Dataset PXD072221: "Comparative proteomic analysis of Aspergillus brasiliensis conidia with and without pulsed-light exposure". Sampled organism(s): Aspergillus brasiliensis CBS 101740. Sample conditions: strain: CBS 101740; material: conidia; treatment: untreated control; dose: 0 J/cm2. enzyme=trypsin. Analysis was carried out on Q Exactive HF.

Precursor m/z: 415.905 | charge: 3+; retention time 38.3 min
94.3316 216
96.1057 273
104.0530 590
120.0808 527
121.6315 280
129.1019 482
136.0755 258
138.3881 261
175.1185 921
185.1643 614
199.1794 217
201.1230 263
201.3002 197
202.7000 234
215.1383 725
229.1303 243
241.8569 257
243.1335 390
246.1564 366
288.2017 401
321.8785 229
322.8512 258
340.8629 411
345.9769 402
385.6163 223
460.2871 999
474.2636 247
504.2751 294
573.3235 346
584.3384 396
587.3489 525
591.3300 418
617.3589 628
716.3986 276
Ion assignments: 175.1185 (y1+), 246.1564 (y2+), 460.2871 (y4+), 591.3300 (y5+), 584.3384 (b5+), 229.1303 (y2-NH3+), 573.3235 (y5-H2O+), 104.0530 (Imm-M)
Interpretation: KLLNDAMTLAR - 99%
Formula: C53H96N16O16S
Calculated monoisotopic mass: 1244.6911 Da
Matched intensity: 32%
Cleavages seen: 5 of 10
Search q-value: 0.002
From protein: Uncharacterized protein (ASPBRDRAFT_119451, A0A1L9USW0)